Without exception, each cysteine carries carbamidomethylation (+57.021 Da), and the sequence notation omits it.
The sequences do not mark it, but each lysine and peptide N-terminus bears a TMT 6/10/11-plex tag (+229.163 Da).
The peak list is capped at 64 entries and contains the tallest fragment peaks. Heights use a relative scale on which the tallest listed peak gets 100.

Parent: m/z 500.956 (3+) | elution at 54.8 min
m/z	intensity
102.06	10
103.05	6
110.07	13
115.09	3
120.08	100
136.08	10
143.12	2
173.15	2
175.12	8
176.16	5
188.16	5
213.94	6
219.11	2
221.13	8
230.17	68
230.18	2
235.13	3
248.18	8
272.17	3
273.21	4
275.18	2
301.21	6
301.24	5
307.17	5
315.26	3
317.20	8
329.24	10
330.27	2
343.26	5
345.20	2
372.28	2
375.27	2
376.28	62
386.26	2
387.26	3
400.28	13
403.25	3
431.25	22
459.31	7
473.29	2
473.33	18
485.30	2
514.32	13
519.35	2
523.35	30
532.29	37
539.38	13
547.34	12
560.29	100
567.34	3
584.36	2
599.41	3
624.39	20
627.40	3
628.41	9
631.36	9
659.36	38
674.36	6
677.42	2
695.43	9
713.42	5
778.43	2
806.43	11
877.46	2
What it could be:
#1 SNEVFATFK (0.99)
Molecular formula: C64[13C]8H111N13[15N]2O19
Monoisotopic mass: 1499.8390 Da
Intensity explained: 68%
Protein match: Beta-taxilin (Txlnb, Q8VBT1)
Protein positions: 380-388
Organism: Mus musculus
Observed mass: 1499.846 Da
Ion assignments: imm(E) (102.06), imm(F) (120.08), int. FA (219.11), whole tag (230.17), b1+ (317.20), y1+ (376.28), a2+ (403.25), b2+ (431.25), y2+ (523.35), a3+ (532.29), b3+ (560.29), y3+ (624.39), a4+ (631.36), b4+ (659.36), y4-H2O+ (677.42), y4+ (695.43), a5+ (778.43), b5+ (806.43), b6+ (877.46)

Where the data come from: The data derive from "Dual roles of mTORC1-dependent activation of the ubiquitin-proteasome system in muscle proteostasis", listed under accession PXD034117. This sample is of Mus musculus origin. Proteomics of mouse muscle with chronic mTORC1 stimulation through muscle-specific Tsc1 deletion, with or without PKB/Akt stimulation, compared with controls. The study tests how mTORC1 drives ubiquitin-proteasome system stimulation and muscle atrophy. Experimental condition: material: skeletal muscle. Proteins were digested with trypsin. Measured on Q Exactive HF.